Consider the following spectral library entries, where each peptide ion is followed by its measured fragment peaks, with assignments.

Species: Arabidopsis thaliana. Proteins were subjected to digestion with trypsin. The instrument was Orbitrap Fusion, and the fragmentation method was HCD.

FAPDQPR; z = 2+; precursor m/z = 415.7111
86.0962 13
90.3258 4
94.7931 4
103.9237 4
104.4229 3
107.5834 4
120.0710 4
120.0805 100 (immonium F)
121.6391 3
129.1019 6
175.1185 9 (y1)
181.6367 11
191.1177 45 (a2)
213.0870 11 (PD internal)
219.1128 13 (b2)
255.1449 13 (y2-NH3)
272.1723 18 (y2)
306.6589 65 (y5++)
312.9755 4
341.1447 9 (PDQ internal)
383.2093 6
400.2309 49 (y3)
471.6621 5
498.2334 5 (y4-NH3)
515.2580 56 (y4)
612.3101 70 (y5)
612.4121 6
683.3486 4 (y6)
Estimated probability: 0.99

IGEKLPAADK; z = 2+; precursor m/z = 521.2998
84.0802 15 (immonium K-NH3)
86.0910 5
86.0960 60 (immonium L/I)
102.0546 8 (immonium E)
116.2933 5
129.1017 55 (y1-H2O)
130.0856 17 (y1-NH3)
147.1122 26 (y1)
164.8469 5
171.1125 16 (b2)
181.6350 9
187.0715 6 (GE internal)
240.1329 16 (PAA internal)
262.1395 18 (y2)
300.1558 6 (b3)
333.1771 11 (y3)
353.2134 5
355.1583 10 (PAAD internal)
371.7253 7 (y7++)
410.2409 8 (b4-H2O)
427.2439 10 (y8-H2O++)
428.2498 21 (b4)
436.2458 5 (y8++)
464.7577 100 (y9++)
501.2660 91 (y5)
512.2932 7 (precursor-H2O++)
513.3350 5 (a5)
523.3252 8 (b5-H2O)
541.3336 24 (b5)
596.3400 7 (y6-H2O)
614.3494 33 (y6)
630.4374 5
667.3845 7
709.4117 6
742.4470 21 (y7)
780.4517 6 (b8)
871.4841 11 (y8)
895.4906 5 (b9)
928.5099 30 (y9)
1008.3076 5
Estimated probability: 0.99

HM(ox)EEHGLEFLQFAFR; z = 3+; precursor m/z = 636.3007
110.0710 64 (immonium H)
120.0804 26 (immonium F)
175.1185 20 (y1)
181.6222 14
221.1029 12 (b2-CH4SO)
294.6305 13
305.1602 11 (y2-NH3)
308.6270 16
326.6293 37
337.1383 36
340.6274 53 (b5++)
355.1412 13
369.1384 100 (b6++)
379.6792 11
393.2244 25 (y3)
393.6814 16
411.6834 37
425.6800 27 (b7++)
458.2028 36
476.2047 14
479.1862 13 (b4-CH4SO)
490.2018 92 (b8++)
531.7369 15
532.2301 11
540.2946 61 (y4)
543.1906 20 (b4)
549.7377 20
563.7349 38 (b9++)
615.3030 18
651.3329 15 (y5-NH3)
668.3530 92 (y5)
673.2683 13 (b6-CH4SO)
737.2715 17 (b6)
781.4366 59 (y6)
928.5051 68 (y7)
979.4055 11
1057.5491 50 (y8)
1170.6367 11 (y9)
1171.6227 14
1227.6534 22 (y10)
Estimated probability: 0.99

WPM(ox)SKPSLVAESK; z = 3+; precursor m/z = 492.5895
129.1019 30 (y1-H2O)
130.0649 7
130.0860 8 (y1-NH3)
132.0805 24
147.1124 14 (y1)
153.1023 6
159.0914 90 (immonium W)
170.0598 100
171.1125 5 (VA internal)
181.0968 8
198.1237 6
216.1341 19 (y2-H2O)
233.0950 5
234.1445 54 (y2)
239.1173 6
245.0950 21 (PM(ox) internal)
260.1968 8
332.1274 6 (PM(ox)S internal)
345.1746 11 (y3-H2O)
350.1500 7
363.1860 9 (y3)
365.2035 5
396.2240 5
409.2318 6
415.7344 9 (y8++)
430.5633 15 (y12+++)
434.2241 36 (y4)
460.2232 8 (PM(ox)SK internal)
465.5813 5
533.2922 25 (y5)
564.8166 8 (y11-CH4SO++)
596.8145 16 (y11++)
613.3418 27 (y12-CH4SO++)
636.3365 7 (y12-H2O++)
645.3409 40 (y12++)
646.3755 9 (y6)
733.4056 11 (y7)
812.4449 6 (y8-H2O)
830.4590 67 (y8)
1045.5883 10 (y10)
Estimated probability: 0.98

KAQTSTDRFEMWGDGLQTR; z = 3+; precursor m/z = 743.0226
129.1016 46
156.0380 7
159.0908 10 (immonium W)
175.1184 11 (y1)
181.6213 14
181.6401 11
200.1385 8 (b2)
249.9072 7
315.1672 8
444.7373 7
514.2701 12
574.3309 49 (y5)
582.7836 10 (b10++)
711.3937 9
736.6996 7
737.0223 11 (precursor-H2O+++)
737.3481 35 (precursor-NH3+++)
746.3748 16 (y7)
748.3575 20 (y12++)
748.8708 9
767.9337 9
805.8758 10 (y13++)
827.8653 8
856.3990 14 (y14++)
874.9932 36
899.9123 45 (y15++)
900.4030 17
932.4547 10 (y8)
950.4346 58 (y16++)
956.5385 9
957.0164 8
985.0334 46
1005.4574 14 (y17-H2O++)
1005.9486 20 (y17-NH3++)
1006.4305 10
1014.4647 61 (y17++)
1049.9817 100 (y18++)
1063.4923 10 (y9)
1326.5856 8
1525.6274 9
Estimated probability: 0.99